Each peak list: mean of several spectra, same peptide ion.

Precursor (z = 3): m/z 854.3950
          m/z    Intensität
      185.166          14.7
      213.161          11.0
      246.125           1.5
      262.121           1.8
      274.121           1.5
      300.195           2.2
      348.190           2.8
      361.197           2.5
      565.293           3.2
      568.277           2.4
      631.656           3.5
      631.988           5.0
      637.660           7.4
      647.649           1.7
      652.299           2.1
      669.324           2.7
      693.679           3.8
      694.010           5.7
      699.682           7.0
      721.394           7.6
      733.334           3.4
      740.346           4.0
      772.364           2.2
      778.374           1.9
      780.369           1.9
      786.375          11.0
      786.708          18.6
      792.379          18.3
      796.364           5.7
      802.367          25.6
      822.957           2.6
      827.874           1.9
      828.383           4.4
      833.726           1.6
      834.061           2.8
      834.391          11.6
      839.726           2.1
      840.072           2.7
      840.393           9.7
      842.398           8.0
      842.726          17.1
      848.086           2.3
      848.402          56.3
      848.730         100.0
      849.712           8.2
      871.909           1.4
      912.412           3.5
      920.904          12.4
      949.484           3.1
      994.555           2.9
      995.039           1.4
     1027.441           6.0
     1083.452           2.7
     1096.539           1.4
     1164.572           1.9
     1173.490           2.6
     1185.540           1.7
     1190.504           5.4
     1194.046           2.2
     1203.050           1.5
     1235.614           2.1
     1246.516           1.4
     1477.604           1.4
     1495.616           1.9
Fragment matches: 361.197 y5^2+, 565.293 y4, 721.394 y5, 733.334 b12^2+, 792.379 y18^3+, 848.402 parent-H2O^3+, 848.730 parent-NH3^3+, 920.904 b15^2+, 1096.539 y8, 1185.540 b19-NH3^2+, 1190.504 b10-H2O, 1194.046 b19^2+, 1235.614 y9-NH3
Suggested sequence: ADYDADRWQSTRPYDRFWGR (prob. 60%)

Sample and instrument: The analysed material came from Escherichia coli. Fragmentation mode: HCD.